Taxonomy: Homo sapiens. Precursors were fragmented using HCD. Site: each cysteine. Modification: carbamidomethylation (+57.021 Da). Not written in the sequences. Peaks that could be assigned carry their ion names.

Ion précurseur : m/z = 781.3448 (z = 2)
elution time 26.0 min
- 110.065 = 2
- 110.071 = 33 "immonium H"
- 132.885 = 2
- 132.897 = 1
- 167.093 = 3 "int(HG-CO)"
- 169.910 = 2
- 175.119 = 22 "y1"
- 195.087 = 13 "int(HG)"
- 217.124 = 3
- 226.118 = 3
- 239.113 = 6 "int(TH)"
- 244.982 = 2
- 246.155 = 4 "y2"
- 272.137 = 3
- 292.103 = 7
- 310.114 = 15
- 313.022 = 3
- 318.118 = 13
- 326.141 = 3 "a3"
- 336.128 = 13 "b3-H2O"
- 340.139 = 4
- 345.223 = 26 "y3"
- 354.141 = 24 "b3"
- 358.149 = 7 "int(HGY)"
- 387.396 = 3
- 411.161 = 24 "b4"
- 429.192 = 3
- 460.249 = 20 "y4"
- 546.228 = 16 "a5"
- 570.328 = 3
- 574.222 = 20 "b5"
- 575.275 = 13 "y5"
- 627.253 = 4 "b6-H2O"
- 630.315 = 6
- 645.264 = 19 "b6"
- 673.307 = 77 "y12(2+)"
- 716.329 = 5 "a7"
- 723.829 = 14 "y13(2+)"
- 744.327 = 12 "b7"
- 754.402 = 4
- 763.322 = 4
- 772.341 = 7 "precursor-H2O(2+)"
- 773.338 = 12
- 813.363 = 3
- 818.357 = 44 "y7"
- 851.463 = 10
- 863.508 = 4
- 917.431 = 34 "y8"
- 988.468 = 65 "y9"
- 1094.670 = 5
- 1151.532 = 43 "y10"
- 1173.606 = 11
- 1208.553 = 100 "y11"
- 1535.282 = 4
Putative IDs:
1. DTHGYAVNEDDVAR (confidence 0.99)
PTMs: none | Precursor error: -3.5 ppm | Explained intensity: 84% | Cleavages seen: 12 of 13 | Protein match: Probable serine carboxypeptidase CPVL (CPVL, Q9H3G5) | Location: 164-177 | Residues whose order the peaks leave open: N8-E9